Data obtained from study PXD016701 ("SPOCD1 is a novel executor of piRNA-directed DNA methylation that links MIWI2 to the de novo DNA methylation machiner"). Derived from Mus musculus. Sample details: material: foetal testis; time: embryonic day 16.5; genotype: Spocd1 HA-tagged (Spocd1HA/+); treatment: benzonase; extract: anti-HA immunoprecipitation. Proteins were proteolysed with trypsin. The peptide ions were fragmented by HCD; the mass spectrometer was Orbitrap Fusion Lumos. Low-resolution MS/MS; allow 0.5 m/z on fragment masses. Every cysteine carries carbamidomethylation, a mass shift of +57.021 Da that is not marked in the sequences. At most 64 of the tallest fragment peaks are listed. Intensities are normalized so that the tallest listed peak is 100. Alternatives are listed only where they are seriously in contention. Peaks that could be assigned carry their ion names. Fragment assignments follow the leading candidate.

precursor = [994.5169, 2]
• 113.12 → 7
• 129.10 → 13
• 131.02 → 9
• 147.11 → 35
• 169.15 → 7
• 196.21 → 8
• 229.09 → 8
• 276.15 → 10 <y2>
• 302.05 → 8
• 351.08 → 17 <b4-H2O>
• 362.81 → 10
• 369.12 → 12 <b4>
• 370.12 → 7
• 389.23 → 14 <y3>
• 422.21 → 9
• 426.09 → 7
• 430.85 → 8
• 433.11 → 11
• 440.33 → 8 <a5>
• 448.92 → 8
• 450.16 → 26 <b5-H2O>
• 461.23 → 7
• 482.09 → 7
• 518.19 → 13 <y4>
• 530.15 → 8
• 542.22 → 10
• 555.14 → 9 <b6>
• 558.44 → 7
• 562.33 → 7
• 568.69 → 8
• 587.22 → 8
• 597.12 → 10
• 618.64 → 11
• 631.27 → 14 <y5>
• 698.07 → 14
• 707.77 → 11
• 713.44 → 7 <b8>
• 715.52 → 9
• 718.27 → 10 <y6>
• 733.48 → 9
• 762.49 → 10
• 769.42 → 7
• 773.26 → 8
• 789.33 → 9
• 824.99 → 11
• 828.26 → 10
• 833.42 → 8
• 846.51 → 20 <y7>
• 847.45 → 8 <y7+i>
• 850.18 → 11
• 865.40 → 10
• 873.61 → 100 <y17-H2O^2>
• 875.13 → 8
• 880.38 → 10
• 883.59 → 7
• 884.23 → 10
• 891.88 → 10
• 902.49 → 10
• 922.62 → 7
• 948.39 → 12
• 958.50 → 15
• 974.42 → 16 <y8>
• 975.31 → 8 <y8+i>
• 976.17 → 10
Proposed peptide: (pyro)-QLGSVSTGSTLQQSLELTR (high)
PTMs: cyclisation to pyroglutamate on the N-terminus | Calculated mass: 1987.0222 Da | Error: -1.5 ppm | Backbone bonds with an ion: 10 of 18 | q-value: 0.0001 | Source protein: Gamma-tubulin complex component 2 (Tubgcp2, Q921G8) | Residues: 140-158 | Species: Mus musculus | Precursor neutral mass: 1987.019 Da